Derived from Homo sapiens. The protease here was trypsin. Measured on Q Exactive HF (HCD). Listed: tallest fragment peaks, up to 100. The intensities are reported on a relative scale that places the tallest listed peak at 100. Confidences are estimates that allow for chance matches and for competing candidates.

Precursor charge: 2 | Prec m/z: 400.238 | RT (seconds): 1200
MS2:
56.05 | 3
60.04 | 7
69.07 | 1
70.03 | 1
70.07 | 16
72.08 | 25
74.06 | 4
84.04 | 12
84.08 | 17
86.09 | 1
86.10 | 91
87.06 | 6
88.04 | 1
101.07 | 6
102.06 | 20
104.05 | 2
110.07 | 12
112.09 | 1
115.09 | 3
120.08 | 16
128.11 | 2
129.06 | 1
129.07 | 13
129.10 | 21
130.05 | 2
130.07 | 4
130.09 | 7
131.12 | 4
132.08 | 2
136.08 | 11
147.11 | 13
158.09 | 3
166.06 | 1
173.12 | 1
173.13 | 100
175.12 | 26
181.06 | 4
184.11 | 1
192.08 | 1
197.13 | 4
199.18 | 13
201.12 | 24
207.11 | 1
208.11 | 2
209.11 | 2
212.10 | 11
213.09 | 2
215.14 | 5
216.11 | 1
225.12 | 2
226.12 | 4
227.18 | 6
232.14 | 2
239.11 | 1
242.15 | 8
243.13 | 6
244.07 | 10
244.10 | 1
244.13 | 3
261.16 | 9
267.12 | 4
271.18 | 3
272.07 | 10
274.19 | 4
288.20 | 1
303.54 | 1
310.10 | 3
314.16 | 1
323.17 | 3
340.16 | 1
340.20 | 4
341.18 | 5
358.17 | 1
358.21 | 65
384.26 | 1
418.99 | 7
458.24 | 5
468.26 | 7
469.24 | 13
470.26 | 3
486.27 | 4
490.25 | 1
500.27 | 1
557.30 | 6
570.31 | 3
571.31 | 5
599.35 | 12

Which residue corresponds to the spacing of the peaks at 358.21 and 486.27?
That is a gap of 128.06, so it matches glutamine (Q) (residue mass 128.06).

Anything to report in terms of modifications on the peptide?
Nope.

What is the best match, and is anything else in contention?
SLLQPNK
Chance of being right: 0.99

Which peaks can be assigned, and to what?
{"173.13": "a2", "86.10": "imm L/I", "358.21": "y3", "201.12": "b2", "129.10": "y1-H2O", "84.08": "imm K-NH3", "70.07": "imm P", "469.24": "y4-NH3", "199.18": "LL-CO internal", "147.11": "y1", "599.35": "y5", "84.04": "imm Q-NH3", "212.10": "PN internal", "261.16": "y2", "242.15": "LQ internal", "130.09": "y1-NH3", "60.04": "a1", "468.26": "y4-H2O", "101.07": "imm Q", "87.06": "imm N", "227.18": "LL internal", "341.18": "y3-NH3", "226.12": "QP internal", "486.27": "y4", "340.20": "y3-H2O", "244.13": "y2-NH3", "184.11": "PN-CO internal", "340.16": "QPN internal"}

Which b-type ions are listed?
b2.

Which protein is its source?
Complement component C8 alpha chain (C8A, P07357), residues 62 to 68.

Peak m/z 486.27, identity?
The peak at m/z 486.27 belongs to y4, i.e. the last 4 residues (QPNK), charge 1+.